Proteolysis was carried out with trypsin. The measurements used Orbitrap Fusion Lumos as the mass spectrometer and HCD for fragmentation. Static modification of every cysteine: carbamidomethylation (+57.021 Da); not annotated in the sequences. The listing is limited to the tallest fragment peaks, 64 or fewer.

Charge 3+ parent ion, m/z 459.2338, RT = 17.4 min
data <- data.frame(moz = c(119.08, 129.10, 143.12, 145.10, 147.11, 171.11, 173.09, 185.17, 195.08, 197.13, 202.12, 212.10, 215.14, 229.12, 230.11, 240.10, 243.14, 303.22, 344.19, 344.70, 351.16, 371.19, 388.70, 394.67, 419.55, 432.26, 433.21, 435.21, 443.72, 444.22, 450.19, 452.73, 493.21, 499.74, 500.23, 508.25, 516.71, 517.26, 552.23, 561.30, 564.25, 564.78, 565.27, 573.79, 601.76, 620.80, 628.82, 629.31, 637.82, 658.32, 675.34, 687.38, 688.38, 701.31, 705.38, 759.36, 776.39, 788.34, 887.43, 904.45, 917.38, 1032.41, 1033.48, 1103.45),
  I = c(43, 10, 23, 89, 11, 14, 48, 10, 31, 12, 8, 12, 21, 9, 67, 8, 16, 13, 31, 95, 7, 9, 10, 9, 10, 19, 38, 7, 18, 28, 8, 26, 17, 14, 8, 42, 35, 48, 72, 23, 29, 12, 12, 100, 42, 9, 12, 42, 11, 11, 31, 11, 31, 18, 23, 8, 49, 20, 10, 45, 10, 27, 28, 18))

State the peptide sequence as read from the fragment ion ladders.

For the precursor at m/z 459.2338 in charge state 3+, the neutral mass is 1374.680 Da.

y ladder, read from the C-terminal end, beginning with water plus a proton (19.018):
y1 147.11: +128.09 = K
y2 303.22: +156.11 = R
y3 432.26: +129.04 = E
y4 561.30: +129.04 = E
y5 675.34: +114.04 = N
y6 776.39: +101.05 = T
y7 904.45: +128.06 = Q
End of the y ladder to MH+: 471.24 = a gap of unknown composition

That gives <471.24>QTNEERK; these steps do not settle the rest.

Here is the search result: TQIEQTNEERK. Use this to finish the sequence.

- TQIE: calculated 471.233, observed 471.24
Peptide mass: 1374.674 Da (calculated).

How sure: 0.99
Identified fragments: 573.79 y9 2+ | 230.11 b2 | 776.39 y6 | 904.45 y7 | 508.25 y8-H2O 2+ | 629.31 y10-NH3 2+ | 675.34 y5 | 444.22 y7-NH3 2+ | 452.73 y7 2+ | 561.30 y4 | 215.14 internal-IE-CO | 432.26 y3 | 443.72 y7-H2O 2+ | 243.14 internal-IE | 303.22 y2 | 628.82 y10-H2O 2+ | 564.78 y9-H2O 2+ | 212.10 b2-H2O | 637.82 y10 2+ | 147.11 y1 | 658.32 y5-NH3 | 388.70 y6 2+ | 129.10 y1-H2O | 887.43 y7-NH3 | 371.19 internal-QIE | 759.36 y6-NH3 | 202.12 a2